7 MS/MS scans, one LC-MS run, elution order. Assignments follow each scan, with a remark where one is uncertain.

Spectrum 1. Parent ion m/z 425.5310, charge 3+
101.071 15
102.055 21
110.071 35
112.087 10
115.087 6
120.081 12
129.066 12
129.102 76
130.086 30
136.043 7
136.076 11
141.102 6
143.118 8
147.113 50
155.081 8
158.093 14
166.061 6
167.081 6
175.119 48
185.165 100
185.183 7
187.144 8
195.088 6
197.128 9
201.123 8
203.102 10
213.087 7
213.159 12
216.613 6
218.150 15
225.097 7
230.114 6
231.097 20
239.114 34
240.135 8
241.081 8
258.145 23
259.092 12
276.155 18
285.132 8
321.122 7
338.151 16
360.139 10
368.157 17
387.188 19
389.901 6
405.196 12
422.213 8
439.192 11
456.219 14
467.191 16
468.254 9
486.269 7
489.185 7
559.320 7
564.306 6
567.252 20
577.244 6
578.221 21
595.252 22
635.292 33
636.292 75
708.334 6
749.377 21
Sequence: THEAQIQEM[+31.9898]R
Certainty: 0.90
Calculated mass: 1273.5721 Da; Share of listed intensity explained: 30%; Stretches of unproven order: T1-H2
Fragment annotation:
101.071 15 imm(Q)
102.055 21 imm(E)
110.071 35 imm(H)
112.087 10 imm(R-NH3)
115.087 6 ?
120.081 12 ?
129.066 12 ?
129.102 76 ?
130.086 30 ?
136.043 7 ?
136.076 11 ?
141.102 6 ?
143.118 8 ?
147.113 50 ?
155.081 8 ?
158.093 14 y1-NH3
166.061 6 ?
167.081 6 ?
175.119 48 y1
185.165 100 ?
185.183 7 ?
187.144 8 ?
195.088 6 ?
197.128 9 ?
201.123 8 ?
203.102 10 ?
213.087 7 ?
213.159 12 ?
216.613 6 ?
218.150 15 ?
225.097 7 y3-H2O^2
230.114 6 ?
231.097 20 ?
239.114 34 b2
240.135 8 ?
241.081 8 ?
258.145 23 ?
259.092 12 ?
276.155 18 ?
285.132 8 ?
321.122 7 y2-NH3
338.151 16 y2
360.139 10 ?
368.157 17 b3
387.188 19 ?
389.901 6 ?
405.196 12 ?
422.213 8 ?
439.192 11 b4
456.219 14 ?
467.191 16 y3
468.254 9 ?
486.269 7 ?
489.185 7 ?
559.320 7 ?
564.306 6 ?
567.252 20 b5
577.244 6 y4-H2O
578.221 21 y4-NH3
595.252 22 y4
635.292 33 ?
636.292 75 ?
708.334 6 y5
749.377 21 ?

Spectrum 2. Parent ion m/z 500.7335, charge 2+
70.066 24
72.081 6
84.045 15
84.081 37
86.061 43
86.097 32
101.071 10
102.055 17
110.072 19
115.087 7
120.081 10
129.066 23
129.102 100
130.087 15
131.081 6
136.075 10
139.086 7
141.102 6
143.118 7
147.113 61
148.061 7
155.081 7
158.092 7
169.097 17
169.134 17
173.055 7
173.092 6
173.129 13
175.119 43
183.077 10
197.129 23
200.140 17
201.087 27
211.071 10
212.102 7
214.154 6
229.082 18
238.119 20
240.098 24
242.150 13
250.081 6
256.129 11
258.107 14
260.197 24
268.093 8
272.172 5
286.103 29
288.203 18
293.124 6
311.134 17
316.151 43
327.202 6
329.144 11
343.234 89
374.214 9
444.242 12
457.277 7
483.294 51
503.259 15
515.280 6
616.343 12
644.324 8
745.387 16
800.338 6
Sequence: [+42.0106]-ADGAEAKPAE
Certainty: 0.60
Fragment annotation:
70.066 24 imm(P)
72.081 6 ?
84.045 15 imm(E-H2O)
84.081 37 imm(K-NH3)
86.061 43 a1
86.097 32 ?
101.071 10 ?
102.055 17 imm(E)
110.072 19 ?
115.087 7 ?
120.081 10 ?
129.066 23 ?
129.102 100 ?
130.087 15 ?
131.081 6 ?
136.075 10 ?
139.086 7 ?
141.102 6 ?
143.118 7 ?
147.113 61 ?
148.061 7 y1
155.081 7 ?
158.092 7 ?
169.097 17 ?
169.134 17 ?
173.055 7 ?
173.092 6 ?
173.129 13 ?
175.119 43 ?
183.077 10 ?
197.129 23 ?
200.140 17 ?
201.087 27 a2
211.071 10 b2-H2O
212.102 7 ?
214.154 6 ?
229.082 18 b2
238.119 20 ?
240.098 24 ?
242.150 13 ?
250.081 6 ?
256.129 11 ?
258.107 14 a3
260.197 24 ?
268.093 8 b3-H2O
272.172 5 ?
286.103 29 b3
288.203 18 ?
293.124 6 ?
311.134 17 ?
316.151 43 y3
327.202 6 ?
329.144 11 int. GAEA
343.234 89 ?
374.214 9 ?
444.242 12 y4
457.277 7 ?
483.294 51 ?
503.259 15 ?
515.280 6 y5
616.343 12 ?
644.324 8 y6
745.387 16 ?
800.338 6 ?

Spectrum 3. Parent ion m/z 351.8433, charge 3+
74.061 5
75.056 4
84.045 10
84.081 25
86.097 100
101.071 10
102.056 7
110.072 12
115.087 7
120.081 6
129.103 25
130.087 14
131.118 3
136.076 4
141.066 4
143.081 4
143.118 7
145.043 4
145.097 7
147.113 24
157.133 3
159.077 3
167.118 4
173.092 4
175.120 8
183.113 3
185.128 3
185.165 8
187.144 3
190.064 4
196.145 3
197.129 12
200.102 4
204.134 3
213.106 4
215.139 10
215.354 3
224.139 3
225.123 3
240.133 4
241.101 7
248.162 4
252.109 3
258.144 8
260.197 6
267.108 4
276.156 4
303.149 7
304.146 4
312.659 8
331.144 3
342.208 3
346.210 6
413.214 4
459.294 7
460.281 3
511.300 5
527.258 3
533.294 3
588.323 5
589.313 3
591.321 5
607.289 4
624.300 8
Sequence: [+57.0215]-C[+57.0215]IVPNHEK
Certainty: 0.70
Fragment annotation:
74.061 5 y1^2
75.056 4 ?
84.045 10 imm(E-H2O)
84.081 25 imm(K-NH3)
86.097 100 imm(L/I)
101.071 10 ?
102.056 7 imm(E)
110.072 12 imm(H)
115.087 7 ?
120.081 6 ?
129.103 25 y1-H2O
130.087 14 y1-NH3
131.118 3 ?
136.076 4 ?
141.066 4 ?
143.081 4 ?
143.118 7 ?
145.043 4 ?
145.097 7 ?
147.113 24 y1
157.133 3 ?
159.077 3 ?
167.118 4 ?
173.092 4 ?
175.120 8 ?
183.113 3 ?
185.128 3 ?
185.165 8 ?
187.144 3 ?
190.064 4 a1
196.145 3 ?
197.129 12 int. VP
200.102 4 ?
204.134 3 ?
213.106 4 ?
215.139 10 ?
215.354 3 ?
224.139 3 ?
225.123 3 ?
240.133 4 ?
241.101 7 ?
248.162 4 ?
252.109 3 int. NH
258.144 8 y2-H2O
260.197 6 ?
267.108 4 int. HE
276.156 4 y2
303.149 7 a2
304.146 4 y5-NH3^2
312.659 8 y5^2
331.144 3 b2
342.208 3 ?
346.210 6 ?
413.214 4 y3
459.294 7 ?
460.281 3 ?
511.300 5 ?
527.258 3 precursor^2
533.294 3 ?
588.323 5 ?
589.313 3 ?
591.321 5 ?
607.289 4 y5-NH3
624.300 8 ?

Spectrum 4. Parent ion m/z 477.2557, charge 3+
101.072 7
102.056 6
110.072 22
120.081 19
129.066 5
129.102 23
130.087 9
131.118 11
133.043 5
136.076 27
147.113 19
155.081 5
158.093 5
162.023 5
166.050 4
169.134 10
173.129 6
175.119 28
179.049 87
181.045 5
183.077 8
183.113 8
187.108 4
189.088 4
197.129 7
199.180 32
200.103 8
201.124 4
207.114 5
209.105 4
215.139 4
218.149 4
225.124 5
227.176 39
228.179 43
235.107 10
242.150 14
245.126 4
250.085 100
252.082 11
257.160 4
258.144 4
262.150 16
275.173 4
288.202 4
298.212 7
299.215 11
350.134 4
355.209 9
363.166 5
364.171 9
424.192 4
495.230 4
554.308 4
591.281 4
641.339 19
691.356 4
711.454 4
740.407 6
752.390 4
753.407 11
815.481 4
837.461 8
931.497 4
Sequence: TGASFKYAVESIR picked at isotope +1
Certainty: 0.25
Fragment annotation:
101.072 7 ?
102.056 6 imm(E)
110.072 22 ?
120.081 19 imm(F)
129.066 5 ?
129.102 23 ?
130.087 9 ?
131.118 11 ?
133.043 5 ?
136.076 27 imm(Y)
147.113 19 ?
155.081 5 ?
158.093 5 y1-NH3
162.023 5 ?
166.050 4 ?
169.134 10 ?
173.129 6 ?
175.119 28 y1
179.049 87 ?
181.045 5 ?
183.077 8 ?
183.113 8 ?
187.108 4 ?
189.088 4 ?
197.129 7 ?
199.180 32 ?
200.103 8 ?
201.124 4 ?
207.114 5 ?
209.105 4 ?
215.139 4 ?
218.149 4 ?
225.124 5 ?
227.176 39 ?
228.179 43 ?
235.107 10 ?
242.150 14 ?
245.126 4 ?
250.085 100 ?
252.082 11 ?
257.160 4 ?
258.144 4 ?
262.150 16 ?
275.173 4 ?
288.202 4 y2
298.212 7 ?
299.215 11 ?
350.134 4 ?
355.209 9 ?
363.166 5 ?
364.171 9 ?
424.192 4 ?
495.230 4 ?
554.308 4 ?
591.281 4 ?
641.339 19 ?
691.356 4 ?
711.454 4 ?
740.407 6 ?
752.390 4 ?
753.407 11 ?
815.481 4 ?
837.461 8 y7
931.497 4 ?

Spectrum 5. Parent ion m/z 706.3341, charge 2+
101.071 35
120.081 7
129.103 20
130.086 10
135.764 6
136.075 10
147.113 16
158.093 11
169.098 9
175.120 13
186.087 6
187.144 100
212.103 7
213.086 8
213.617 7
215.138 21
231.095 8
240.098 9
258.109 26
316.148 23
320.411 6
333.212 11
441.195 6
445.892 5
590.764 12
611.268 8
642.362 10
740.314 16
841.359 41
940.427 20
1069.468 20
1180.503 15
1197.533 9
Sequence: TLQEVTEM[+31.9898]DSVK
Certainty: 0.85
Calculated mass: 1410.6548 Da; Share of listed intensity explained: 74%; Stretches of unproven order: T1-L2, M8-D9, S10-V11
Fragment annotation:
101.071 35 imm(Q)
120.081 7 ?
129.103 20 y1-H2O
130.086 10 y1-NH3
135.764 6 ?
136.075 10 ?
147.113 16 y1
158.093 11 ?
169.098 9 ?
175.120 13 ?
186.087 6 ?
187.144 100 a2
212.103 7 ?
213.086 8 int. TE-H2O
213.617 7 ?
215.138 21 b2
231.095 8 int. TE
240.098 9 int. QE-H2O
258.109 26 int. QE
316.148 23 ?
320.411 6 ?
333.212 11 y3
441.195 6 ?
445.892 5 ?
590.764 12 ?
611.268 8 y5
642.362 10 ?
740.314 16 y6
841.359 41 y7
940.427 20 y8
1069.468 20 y9
1180.503 15 y10-NH3
1197.533 9 y10

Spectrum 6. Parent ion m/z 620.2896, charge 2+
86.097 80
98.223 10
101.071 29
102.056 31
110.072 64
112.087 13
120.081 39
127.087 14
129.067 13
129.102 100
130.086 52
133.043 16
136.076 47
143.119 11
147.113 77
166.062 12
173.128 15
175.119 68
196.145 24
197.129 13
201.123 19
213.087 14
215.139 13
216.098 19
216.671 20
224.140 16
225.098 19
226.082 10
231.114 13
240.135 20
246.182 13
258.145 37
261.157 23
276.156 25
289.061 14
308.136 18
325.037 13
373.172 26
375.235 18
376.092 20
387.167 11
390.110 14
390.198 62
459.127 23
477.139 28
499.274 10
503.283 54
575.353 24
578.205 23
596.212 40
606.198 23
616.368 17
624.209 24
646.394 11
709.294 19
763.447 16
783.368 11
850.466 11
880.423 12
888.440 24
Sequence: TC[+47.9847]HSFIINEK
Certainty: 0.85
Calculated mass: 1238.5601 Da; Share of listed intensity explained: 58%; Stretches of unproven order: T1-H3
Fragment annotation:
86.097 80 imm(L/I)
98.223 10 ?
101.071 29 ?
102.056 31 imm(E)
110.072 64 imm(H)
112.087 13 ?
120.081 39 imm(F)
127.087 14 ?
129.067 13 ?
129.102 100 y1-H2O
130.086 52 y1-NH3
133.043 16 ?
136.076 47 ?
143.119 11 ?
147.113 77 y1
166.062 12 ?
173.128 15 ?
175.119 68 ?
196.145 24 ?
197.129 13 ?
201.123 19 ?
213.087 14 ?
215.139 13 ?
216.098 19 ?
216.671 20 ?
224.140 16 ?
225.098 19 int. HS
226.082 10 ?
231.114 13 ?
240.135 20 ?
246.182 13 ?
258.145 37 y2-H2O
261.157 23 ?
276.156 25 y2
289.061 14 int. C[+47.9847]H
308.136 18 ?
325.037 13 ?
373.172 26 y3-NH3
375.235 18 ?
376.092 20 int. C[+47.9847]HS
387.167 11 ?
390.110 14 b3
390.198 62 y3
459.127 23 b4-H2O
477.139 28 b4
499.274 10 ?
503.283 54 y4
575.353 24 ?
578.205 23 ?
596.212 40 a5
606.198 23 b5-H2O
616.368 17 y5
624.209 24 b5
646.394 11 ?
709.294 19 ?
763.447 16 y6
783.368 11 ?
850.466 11 y7
880.423 12 ?
888.440 24 ?

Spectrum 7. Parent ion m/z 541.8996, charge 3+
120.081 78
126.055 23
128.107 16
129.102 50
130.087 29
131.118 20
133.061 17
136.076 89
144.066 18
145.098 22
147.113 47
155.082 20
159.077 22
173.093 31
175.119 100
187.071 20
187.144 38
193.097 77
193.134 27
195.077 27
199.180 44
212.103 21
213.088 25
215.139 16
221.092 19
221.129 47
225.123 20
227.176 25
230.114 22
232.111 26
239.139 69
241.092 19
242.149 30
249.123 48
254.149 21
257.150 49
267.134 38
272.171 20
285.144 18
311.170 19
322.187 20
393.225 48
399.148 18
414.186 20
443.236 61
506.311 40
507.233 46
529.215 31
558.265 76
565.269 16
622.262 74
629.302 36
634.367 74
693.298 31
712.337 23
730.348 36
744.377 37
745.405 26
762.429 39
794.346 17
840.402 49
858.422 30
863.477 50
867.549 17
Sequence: [+42.0106]-ELEDATETADAM[+15.9949]NR
Certainty: 0.80
Fragment annotation:
120.081 78 ?
126.055 23 ?
128.107 16 ?
129.102 50 ?
130.087 29 ?
131.118 20 ?
133.061 17 ?
136.076 89 ?
144.066 18 a1
145.098 22 ?
147.113 47 ?
155.082 20 ?
159.077 22 ?
173.093 31 ?
175.119 100 y1
187.071 20 ?
187.144 38 ?
193.097 77 ?
193.134 27 ?
195.077 27 ?
199.180 44 ?
212.103 21 ?
213.088 25 ?
215.139 16 ?
221.092 19 ?
221.129 47 ?
225.123 20 ?
227.176 25 ?
230.114 22 ?
232.111 26 ?
239.139 69 ?
241.092 19 ?
242.149 30 ?
249.123 48 ?
254.149 21 ?
257.150 49 a2
267.134 38 b2-H2O
272.171 20 ?
285.144 18 b2
311.170 19 ?
322.187 20 ?
393.225 48 ?
399.148 18 ?
414.186 20 b3
443.236 61 y4-CH4SO
506.311 40 ?
507.233 46 y4
529.215 31 b4
558.265 76 y5-CH4SO
565.269 16 ?
622.262 74 y5
629.302 36 y6-CH4SO
634.367 74 ?
693.298 31 y6
712.337 23 ?
730.348 36 y7-CH4SO
744.377 37 ?
745.405 26 ?
762.429 39 ?
794.346 17 y7
840.402 49 ?
858.422 30 ?
863.477 50 ?
867.549 17 ?

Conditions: Sample from Homo sapiens. Digestion protease: trypsin. Spectra from Q Exactive HF, fragmentation method HCD.